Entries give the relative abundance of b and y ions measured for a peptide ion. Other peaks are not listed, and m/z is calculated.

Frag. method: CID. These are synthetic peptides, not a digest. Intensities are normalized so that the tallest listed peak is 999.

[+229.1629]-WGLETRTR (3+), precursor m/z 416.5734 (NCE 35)
175.119 40 y1
216.638 10 y3++
267.161 999 y4++
276.167 50 y2
388.225 20 y6++
473.271 110 b2
486.777 40 b6++
533.315 10 y4
537.301 40 b7++
586.355 90 b3
715.398 300 b4

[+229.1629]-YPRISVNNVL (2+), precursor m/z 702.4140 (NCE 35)
231.170 10 y2
393.234 90 b1
423.755 10 b5++
459.256 20 y4
473.290 10 b6++
530.311 40 b7++
587.333 759 b8++
636.867 999 b9++
645.357 10 y6
646.387 320 b3
759.471 10 b4
945.572 20 b6
1011.595 160 y9
1059.615 30 b7
1173.658 40 b8

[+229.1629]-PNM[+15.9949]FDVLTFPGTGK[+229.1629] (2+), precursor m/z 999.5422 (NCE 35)
376.276 70 y1
433.297 90 y2
441.266 50 b2
534.345 40 y3
588.301 20 b3
591.366 50 y4
688.419 999 y5
735.370 30 b4
779.413 10 y12++
835.488 270 y6
836.434 80 y13++
850.397 280 b5
936.535 320 y7
949.465 220 b6
1049.619 210 y8
1062.549 140 b7
1148.688 490 y9
1163.597 110 b8
1263.715 80 y10
1310.665 170 b9
1410.783 50 y11
1464.740 10 b11
1565.787 20 b12
1622.809 20 b13

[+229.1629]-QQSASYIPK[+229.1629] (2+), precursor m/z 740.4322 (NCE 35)
358.229 120 b1
375.242 20 y4++
376.276 100 y1
473.328 999 y2
486.287 100 b2
573.319 80 b3
586.413 90 y3
644.357 120 b4
731.389 200 b5
749.476 30 y4
836.508 100 y5
894.452 340 b6
907.545 60 y6
994.577 80 y7
1007.536 689 b7
1104.589 20 b8
1122.636 80 y8

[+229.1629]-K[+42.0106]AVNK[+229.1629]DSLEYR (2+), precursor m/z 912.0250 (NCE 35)
338.182 270 y2
400.276 130 b1
467.225 20 y3
471.313 90 b2
570.381 70 b3
578.858 140 b6++
580.309 20 y4
622.374 30 b7++
627.338 10 y8++
667.341 999 y5
676.872 20 y9++
678.916 50 b8++
684.424 50 b4
712.391 60 y10++
743.438 170 b9++
782.368 70 y6
824.969 130 b10++
1041.682 60 b5
1139.626 60 y7
1156.709 999 b6
1243.741 30 b7
1253.669 100 y8
1352.737 60 y9
1356.825 30 b8
1423.774 170 y10
1485.868 290 b9
1648.931 90 b10

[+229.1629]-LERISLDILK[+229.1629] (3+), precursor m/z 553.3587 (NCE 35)
314.703 40 b3++
343.254 20 b1
376.276 170 y1
414.761 20 b5++
471.303 40 b6++
472.297 30 b2
489.360 200 y2
528.816 999 b7++
585.358 100 b8++
593.890 70 y8++
602.444 549 y3
641.900 90 b9++
658.411 20 y9++
717.471 70 y4
741.482 10 b4
830.555 10 y5
1056.625 20 b7